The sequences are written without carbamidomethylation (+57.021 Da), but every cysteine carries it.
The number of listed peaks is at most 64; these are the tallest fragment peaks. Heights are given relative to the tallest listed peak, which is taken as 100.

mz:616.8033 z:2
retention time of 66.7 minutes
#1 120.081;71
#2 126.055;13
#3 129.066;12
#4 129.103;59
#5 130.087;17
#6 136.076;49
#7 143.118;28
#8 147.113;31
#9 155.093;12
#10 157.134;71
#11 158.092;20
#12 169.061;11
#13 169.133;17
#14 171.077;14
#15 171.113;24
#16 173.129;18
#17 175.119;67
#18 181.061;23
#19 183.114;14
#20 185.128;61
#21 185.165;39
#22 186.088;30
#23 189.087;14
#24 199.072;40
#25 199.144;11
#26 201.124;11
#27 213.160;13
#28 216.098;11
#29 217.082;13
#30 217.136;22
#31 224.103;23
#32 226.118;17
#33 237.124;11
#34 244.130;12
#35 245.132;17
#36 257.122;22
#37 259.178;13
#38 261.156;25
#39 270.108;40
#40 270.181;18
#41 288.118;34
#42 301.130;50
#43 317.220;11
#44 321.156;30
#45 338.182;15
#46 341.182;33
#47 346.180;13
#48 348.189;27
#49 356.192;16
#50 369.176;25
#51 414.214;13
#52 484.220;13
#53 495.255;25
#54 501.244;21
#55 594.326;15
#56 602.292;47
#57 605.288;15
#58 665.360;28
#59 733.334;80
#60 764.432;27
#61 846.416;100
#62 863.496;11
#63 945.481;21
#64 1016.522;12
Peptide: ESAVLMTYYR
Certainty: almost certain
Modifications: none; Chemical formula: C55H85N13O17S; Calculated mass: 1231.5907 Da; Precursor error: +1.1 ppm; Backbone bonds with an ion: 8 of 9; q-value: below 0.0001; Source protein: Glycerol-3-phosphate acyltransferase (plsB, B4EYR5); Location: 603-612; Taxon: Proteus mirabilis
Annotated peaks:
#1 120.081;71 = unknown
#2 126.055;13 = unknown
#3 129.066;12 = unknown
#4 129.103;59 = unknown
#5 130.087;17 = unknown
#6 136.076;49 = Y immonium
#7 143.118;28 = unknown
#8 147.113;31 = unknown
#9 155.093;12 = unknown
#10 157.134;71 = unknown
#11 158.092;20 = y1-NH3
#12 169.061;11 = unknown
#13 169.133;17 = unknown
#14 171.077;14 = unknown
#15 171.113;24 = unknown
#16 173.129;18 = unknown
#17 175.119;67 = y1
#18 181.061;23 = unknown
#19 183.114;14 = unknown
#20 185.128;61 = unknown
#21 185.165;39 = unknown
#22 186.088;30 = unknown
#23 189.087;14 = a2
#24 199.072;40 = b2-H2O
#25 199.144;11 = unknown
#26 201.124;11 = unknown
#27 213.160;13 = unknown
#28 216.098;11 = unknown
#29 217.082;13 = b2
#30 217.136;22 = unknown
#31 224.103;23 = unknown
#32 226.118;17 = unknown
#33 237.124;11 = unknown
#34 244.130;12 = unknown
#35 245.132;17 = unknown
#36 257.122;22 = unknown
#37 259.178;13 = unknown
#38 261.156;25 = unknown
#39 270.108;40 = b3-H2O
#40 270.181;18 = unknown
#41 288.118;34 = b3
#42 301.130;50 = unknown
#43 317.220;11 = unknown
#44 321.156;30 = y2-NH3
#45 338.182;15 = y2
#46 341.182;33 = unknown
#47 346.180;13 = int. LMT
#48 348.189;27 = unknown
#49 356.192;16 = unknown
#50 369.176;25 = b4-H2O
#51 414.214;13 = unknown
#52 484.220;13 = y3-NH3
#53 495.255;25 = unknown
#54 501.244;21 = y3
#55 594.326;15 = unknown
#56 602.292;47 = y4
#57 605.288;15 = unknown
#58 665.360;28 = unknown
#59 733.334;80 = y5
#60 764.432;27 = unknown
#61 846.416;100 = y6
#62 863.496;11 = unknown
#63 945.481;21 = y7
#64 1016.522;12 = y8
Probable co-eluting peptide: IAGQVVAVFSNK (2+), giving y1 = 147.113, b2 = 185.128, y2 = 261.156, y3 = 348.189, y4 = 495.255, y5 = 594.326, y6 = 665.360, y7 = 764.432, y8 = 863.496

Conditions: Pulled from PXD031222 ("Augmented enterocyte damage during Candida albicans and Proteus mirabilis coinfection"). Species listed for the study: Candida albicans and Proteus mirabilis HI4320. Sample details: strain: HI4320; medium: KBM cell culture medium; treatment: none (unconditioned medium); time: 5 h. Proteolytic enzyme: trypsin. These spectra were measured on Q Exactive HF.